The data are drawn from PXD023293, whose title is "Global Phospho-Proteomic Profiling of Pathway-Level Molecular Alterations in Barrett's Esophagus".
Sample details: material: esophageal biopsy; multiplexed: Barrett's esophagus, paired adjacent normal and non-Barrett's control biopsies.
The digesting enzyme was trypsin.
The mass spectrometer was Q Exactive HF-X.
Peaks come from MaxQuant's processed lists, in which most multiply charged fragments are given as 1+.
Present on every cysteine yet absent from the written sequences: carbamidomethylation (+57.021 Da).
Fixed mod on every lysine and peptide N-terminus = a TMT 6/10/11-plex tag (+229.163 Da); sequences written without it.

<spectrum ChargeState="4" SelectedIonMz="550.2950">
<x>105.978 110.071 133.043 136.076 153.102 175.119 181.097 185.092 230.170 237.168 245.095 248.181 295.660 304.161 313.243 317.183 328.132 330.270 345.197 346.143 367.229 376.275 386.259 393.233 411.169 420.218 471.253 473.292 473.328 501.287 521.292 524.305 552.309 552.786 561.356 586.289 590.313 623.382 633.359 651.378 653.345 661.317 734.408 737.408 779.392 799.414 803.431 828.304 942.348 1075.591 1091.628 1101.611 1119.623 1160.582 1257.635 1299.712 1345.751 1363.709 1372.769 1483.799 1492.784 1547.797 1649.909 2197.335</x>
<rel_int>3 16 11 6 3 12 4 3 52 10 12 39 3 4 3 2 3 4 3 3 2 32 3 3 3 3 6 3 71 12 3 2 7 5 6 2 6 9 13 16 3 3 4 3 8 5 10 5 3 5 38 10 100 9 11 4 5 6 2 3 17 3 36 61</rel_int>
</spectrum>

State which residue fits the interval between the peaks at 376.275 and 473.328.
The residue mass of proline (P) is 97.053, which matches the gap of 97.053.

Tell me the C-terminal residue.
Lysine, K.

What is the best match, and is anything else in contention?
DGVCTKPM[+15.9949]TTCPK - 99%

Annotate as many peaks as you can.
133.043 = imm. C(cam); 230.170 = whole tag; 237.168 = y2^2; 317.183 = y3^2; 328.132 = internal PM[+15.9949]T-H2O; 345.197 = b1; 346.143 = internal PM[+15.9949]T; 376.275 = y1; 473.292 = a3; 473.328 = y2; 501.287 = b3; 633.359 = y3; 661.317 = b4; 734.408 = y4; 1091.628 = a6; 1101.611 = b6-H2O; 1119.623 = b6; 1299.712 = b8-CH4SO; 1363.709 = b8; 1547.797 = b10-H2O

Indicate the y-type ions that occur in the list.
y1, y2, y3 and y4.

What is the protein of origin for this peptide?
Mucin-5AC (MUC5AC, P98088), residues 694 to 706.